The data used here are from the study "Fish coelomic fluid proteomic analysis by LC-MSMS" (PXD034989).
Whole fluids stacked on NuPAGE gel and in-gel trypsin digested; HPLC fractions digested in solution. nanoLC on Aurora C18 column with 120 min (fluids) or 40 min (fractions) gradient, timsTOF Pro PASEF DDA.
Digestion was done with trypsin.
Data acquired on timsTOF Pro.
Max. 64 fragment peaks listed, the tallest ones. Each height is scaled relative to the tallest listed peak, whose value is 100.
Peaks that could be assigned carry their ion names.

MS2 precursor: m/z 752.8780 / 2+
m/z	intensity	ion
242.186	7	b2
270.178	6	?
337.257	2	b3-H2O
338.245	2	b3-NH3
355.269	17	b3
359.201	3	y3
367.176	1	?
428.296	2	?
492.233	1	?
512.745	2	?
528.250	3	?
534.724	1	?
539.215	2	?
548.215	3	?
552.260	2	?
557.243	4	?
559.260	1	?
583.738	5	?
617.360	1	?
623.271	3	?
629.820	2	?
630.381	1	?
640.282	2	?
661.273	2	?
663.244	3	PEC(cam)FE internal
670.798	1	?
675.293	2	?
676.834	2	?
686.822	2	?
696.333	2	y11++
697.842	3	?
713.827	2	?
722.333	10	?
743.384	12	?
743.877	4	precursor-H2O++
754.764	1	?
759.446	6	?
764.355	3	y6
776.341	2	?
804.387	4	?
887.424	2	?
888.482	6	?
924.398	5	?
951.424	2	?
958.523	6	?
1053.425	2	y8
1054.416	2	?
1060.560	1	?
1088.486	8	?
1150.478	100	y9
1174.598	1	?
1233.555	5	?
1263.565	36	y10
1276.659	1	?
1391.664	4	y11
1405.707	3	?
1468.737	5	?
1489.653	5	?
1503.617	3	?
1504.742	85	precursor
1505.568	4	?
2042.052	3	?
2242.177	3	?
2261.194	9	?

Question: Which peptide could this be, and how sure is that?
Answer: LKIPEC(cam)FEEPSR (very high, 99%)

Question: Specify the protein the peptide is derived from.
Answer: Beta-2-glycoprotein 1 (GSONMT00027813001, A0A060YZ76, Oncorhynchus mykiss), residues 323 to 334; it is shared, with other genes numbering 1.

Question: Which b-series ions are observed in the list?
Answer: b2 and b3.

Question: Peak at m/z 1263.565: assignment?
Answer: The identity of the m/z 1263.565 peak is y10: the last 10 residues (IPECFEEPSR), charge 1+.

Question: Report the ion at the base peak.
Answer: Peak m/z 1150.478 -> y9: the last 9 residues (PECFEEPSR), charge 1+.